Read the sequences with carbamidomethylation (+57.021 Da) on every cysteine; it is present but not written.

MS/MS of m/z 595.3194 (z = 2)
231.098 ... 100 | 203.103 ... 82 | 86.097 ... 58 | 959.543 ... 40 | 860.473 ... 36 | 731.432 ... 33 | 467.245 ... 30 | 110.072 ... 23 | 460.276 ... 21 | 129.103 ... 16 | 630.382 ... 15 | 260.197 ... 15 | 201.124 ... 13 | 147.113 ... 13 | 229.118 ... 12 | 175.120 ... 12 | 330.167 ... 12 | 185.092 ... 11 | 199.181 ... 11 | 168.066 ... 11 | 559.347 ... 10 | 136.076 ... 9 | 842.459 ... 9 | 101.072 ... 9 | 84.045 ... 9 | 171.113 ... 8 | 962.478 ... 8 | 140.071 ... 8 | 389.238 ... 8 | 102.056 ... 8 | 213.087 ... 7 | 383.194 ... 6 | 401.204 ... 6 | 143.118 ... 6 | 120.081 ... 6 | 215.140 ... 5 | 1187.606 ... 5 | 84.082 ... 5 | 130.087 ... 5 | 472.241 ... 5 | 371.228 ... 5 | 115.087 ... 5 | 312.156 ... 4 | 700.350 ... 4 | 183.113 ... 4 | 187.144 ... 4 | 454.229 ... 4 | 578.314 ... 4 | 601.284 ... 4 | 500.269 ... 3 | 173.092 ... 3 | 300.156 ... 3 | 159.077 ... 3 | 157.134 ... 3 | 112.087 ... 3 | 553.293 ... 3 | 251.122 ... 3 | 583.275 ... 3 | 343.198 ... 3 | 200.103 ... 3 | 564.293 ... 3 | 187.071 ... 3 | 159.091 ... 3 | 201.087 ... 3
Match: TEVETAVAELK
Est. probability: 99%
Could also be: none close
PTMs: none
Chemical formula: C51H88N12O20
Monoisotopic mass: 1188.6238 Da
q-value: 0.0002
Protein match: Chaperone protein DnaK (dnaK1, A0ABY3Z805)
Protein positions: 534-544
Taxon: Streptomyces rimosus
Order not fixed by the main ion series: T1-E2
Fragment matches: {"b2": 231.098, "a2": 203.103, "imm L/I": 86.097, "y9": 959.543, "y8": 860.473, "y7": 731.432, "y4": 460.276, "y1-H2O": 129.103, "y6": 630.382, "y2": 260.197, "int(EV-CO)": 201.124, "y1": 147.113, "int(EV)": 229.118, "b3": 330.167, "y5": 559.347, "y8-H2O": 842.459, "imm E-H2O": 84.045, "int(AV)": 171.113, "y3": 389.238, "imm E": 102.056, "b2-H2O": 213.087, "int(VETA)": 401.204, "int(AV-CO)": 143.118, "imm K-NH3": 84.082, "y1-NH3": 130.087, "y3-H2O": 371.228, "b3-H2O": 312.156, "int(TA)": 173.092, "int(VAE)": 300.156, "int(TAVA)": 343.198, "int(AE)": 201.087}

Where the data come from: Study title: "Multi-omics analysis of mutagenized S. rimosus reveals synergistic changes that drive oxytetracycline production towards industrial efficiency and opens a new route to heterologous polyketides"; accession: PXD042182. The sample is from Streptomyces rimosus subsp. rimosus. The sample: material: cells. Protease: trypsin. Instrument: Q Exactive HF. These are deconvoluted peaks, so an ion of higher charge, the precursor included, can appear at its 1+ m/z.